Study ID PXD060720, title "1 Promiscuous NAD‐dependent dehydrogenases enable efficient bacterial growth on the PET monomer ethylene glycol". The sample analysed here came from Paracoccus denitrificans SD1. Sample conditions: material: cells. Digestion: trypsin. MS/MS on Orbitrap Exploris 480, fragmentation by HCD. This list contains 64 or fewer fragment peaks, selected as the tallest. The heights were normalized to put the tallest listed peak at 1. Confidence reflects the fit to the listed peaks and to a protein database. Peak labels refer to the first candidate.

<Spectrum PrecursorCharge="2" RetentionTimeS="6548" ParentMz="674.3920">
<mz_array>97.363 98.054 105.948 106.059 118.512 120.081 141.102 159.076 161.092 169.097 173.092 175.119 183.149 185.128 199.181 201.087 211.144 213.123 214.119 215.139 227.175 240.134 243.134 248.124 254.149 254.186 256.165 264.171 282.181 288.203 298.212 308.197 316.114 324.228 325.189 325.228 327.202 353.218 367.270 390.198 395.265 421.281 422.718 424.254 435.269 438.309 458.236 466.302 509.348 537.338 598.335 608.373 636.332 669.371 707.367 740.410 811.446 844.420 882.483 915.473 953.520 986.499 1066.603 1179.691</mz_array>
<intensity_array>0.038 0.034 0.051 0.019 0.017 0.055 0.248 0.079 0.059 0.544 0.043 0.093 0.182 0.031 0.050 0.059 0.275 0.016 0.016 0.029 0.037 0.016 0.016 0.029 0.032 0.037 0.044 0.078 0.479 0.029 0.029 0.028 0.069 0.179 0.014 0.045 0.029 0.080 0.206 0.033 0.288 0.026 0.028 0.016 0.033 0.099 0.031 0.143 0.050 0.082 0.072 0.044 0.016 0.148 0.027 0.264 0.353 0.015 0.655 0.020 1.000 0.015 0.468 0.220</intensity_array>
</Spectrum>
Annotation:
m/z 175.12: y1 +R
m/z 288.20: y2 +L
m/z 435.27: y3 +F
m/z 598.34: y4 +Y
m/z 669.37: y5 +A
m/z 740.41: y6 +A
m/z 811.45: y7 +A
m/z 882.48: y8 +A
m/z 953.52: y9 +A
m/z 1066.60: y10 +L
m/z 1179.69: y11 +L
m/z 169.10: b2 +AP
m/z 282.18: b3 +L
m/z 395.27: b4 +L
m/z 466.30: b5 +A
m/z 537.34: b6 +A
m/z 608.37: b7 +A
m/z 264.17: b3-H2O
m/z 141.10: a2
m/z 254.19: a3
m/z 367.27: a4
m/z 438.31: a5
m/z 509.35: a6
m/z 183.15: internal PL-CO
m/z 185.13: internal LA
m/z 199.18: internal LL-CO
m/z 211.14: internal PL
m/z 214.12: internal AAA
m/z 227.18: internal LL
m/z 256.17: internal LAA
m/z 298.21: internal LLA
m/z 324.23: internal PLL
m/z 327.20: internal LAAA
m/z 120.08: immonium F
Interpretation: APLLAAAAAYFLR (0.99)
Modified residues: none | Chemical formula: C65H102N16O15 | Precursor mass error: -1.2 ppm | Cleavages seen: 11 of 12 | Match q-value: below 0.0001 | Source protein: Malonyl-CoA decarboxylase (Pden_1720, A1B2S3) | Protein positions: 362-374 | Species: Paracoccus denitrificans | Measured neutral mass: 1346.769 Da | Residues whose order the peaks leave open: A1-P2